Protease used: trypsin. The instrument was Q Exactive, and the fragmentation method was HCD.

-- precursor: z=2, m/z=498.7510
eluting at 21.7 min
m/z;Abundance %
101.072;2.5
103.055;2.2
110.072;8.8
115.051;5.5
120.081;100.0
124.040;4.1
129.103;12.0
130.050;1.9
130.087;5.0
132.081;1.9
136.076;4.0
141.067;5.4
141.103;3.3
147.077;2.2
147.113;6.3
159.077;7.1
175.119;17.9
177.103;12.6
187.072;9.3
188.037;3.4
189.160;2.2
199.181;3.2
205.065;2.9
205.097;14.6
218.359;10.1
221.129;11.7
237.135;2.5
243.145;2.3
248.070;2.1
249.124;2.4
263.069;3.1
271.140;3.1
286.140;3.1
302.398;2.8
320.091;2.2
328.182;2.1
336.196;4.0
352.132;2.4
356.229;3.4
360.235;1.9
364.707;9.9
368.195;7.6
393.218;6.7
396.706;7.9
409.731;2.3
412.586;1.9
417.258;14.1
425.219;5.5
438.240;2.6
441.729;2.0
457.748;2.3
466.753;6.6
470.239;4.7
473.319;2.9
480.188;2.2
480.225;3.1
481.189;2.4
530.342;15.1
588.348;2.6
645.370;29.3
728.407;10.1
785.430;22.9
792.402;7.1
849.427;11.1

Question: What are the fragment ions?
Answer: 175.119 -> y1+ +R; 417.258 -> y2+ +K(+114.04); 530.342 -> y3+ +L; 645.370 -> y4+ +D; 792.402 -> y5+ +M(+15.99); 396.706 -> y5++; 849.427 -> y6+ +G; 425.219 -> y6++; 205.097 -> b2+ +FG; 352.132 -> b3+ +M(+15.99); 728.407 -> y5-CH4SO+; 364.707 -> y5-CH4SO++; 785.430 -> y6-CH4SO+; 393.218 -> y6-CH4SO++; 177.103 -> a2+; 466.753 -> parent-CH4SO++; 205.065 -> internal GM(+15.99); 263.069 -> internal M(+15.99)D; 320.091 -> internal GM(+15.99)D; 356.229 -> internal LK(+114.04); 120.081 -> immonium F

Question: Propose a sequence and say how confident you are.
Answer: FGM(+15.99)DLK(+114.04)R, near certain, 99%

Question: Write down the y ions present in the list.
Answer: y1, y2, y3, y4, y5 and y6.